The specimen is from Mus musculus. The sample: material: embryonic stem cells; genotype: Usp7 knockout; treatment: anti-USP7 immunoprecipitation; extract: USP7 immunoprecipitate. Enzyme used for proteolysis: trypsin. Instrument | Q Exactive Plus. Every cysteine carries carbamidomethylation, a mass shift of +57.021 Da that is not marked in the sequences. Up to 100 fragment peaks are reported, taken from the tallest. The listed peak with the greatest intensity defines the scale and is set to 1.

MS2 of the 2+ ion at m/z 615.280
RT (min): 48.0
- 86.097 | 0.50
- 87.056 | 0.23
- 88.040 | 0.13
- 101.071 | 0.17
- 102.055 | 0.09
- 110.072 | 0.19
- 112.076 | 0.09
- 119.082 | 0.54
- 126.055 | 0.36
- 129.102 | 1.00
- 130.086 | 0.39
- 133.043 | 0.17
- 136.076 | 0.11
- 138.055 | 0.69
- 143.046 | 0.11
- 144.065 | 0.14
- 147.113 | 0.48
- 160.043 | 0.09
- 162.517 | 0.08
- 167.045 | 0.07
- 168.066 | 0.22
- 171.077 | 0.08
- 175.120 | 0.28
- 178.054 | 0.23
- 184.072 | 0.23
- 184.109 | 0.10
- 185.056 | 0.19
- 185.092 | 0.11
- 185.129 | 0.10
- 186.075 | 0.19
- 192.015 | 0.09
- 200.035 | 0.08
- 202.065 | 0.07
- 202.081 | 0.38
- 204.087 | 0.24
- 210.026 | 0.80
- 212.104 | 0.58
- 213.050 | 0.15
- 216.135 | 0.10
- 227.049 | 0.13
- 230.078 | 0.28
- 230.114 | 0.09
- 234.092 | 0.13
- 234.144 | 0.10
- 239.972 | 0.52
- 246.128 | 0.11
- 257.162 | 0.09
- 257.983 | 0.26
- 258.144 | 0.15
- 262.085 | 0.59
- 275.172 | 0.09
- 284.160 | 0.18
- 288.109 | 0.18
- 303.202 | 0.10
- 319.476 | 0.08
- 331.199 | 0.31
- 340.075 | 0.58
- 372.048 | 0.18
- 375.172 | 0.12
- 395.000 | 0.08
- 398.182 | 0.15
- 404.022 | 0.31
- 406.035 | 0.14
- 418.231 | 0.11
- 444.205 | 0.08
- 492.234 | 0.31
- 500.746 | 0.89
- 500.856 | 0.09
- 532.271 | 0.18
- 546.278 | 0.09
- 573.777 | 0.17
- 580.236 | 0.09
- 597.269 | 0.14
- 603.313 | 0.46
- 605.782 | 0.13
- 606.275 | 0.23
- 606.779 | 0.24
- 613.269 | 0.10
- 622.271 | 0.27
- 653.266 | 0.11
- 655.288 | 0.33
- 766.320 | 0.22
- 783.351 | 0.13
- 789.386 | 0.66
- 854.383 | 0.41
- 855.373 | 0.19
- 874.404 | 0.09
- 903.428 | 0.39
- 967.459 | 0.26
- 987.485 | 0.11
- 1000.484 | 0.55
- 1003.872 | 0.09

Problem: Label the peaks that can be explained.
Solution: y1 147.113, y2 234.144, y3 331.199, y4 418.231, y5 532.271, y6 603.313, y7 789.386, y8 903.428, y9 1000.484, y9^2 500.746, b2 230.078, y1-18 129.102, y1-17 130.086, y2-18 216.135, y9-17^2 492.234, b2-17 213.050, a1 87.056, a2 202.081, parent-18^2 606.275, parent-17^2 606.779, int(PNW) 398.182, imm D 88.040

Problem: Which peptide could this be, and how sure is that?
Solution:
* NDPNWANSPSK (secure)

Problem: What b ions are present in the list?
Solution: b2.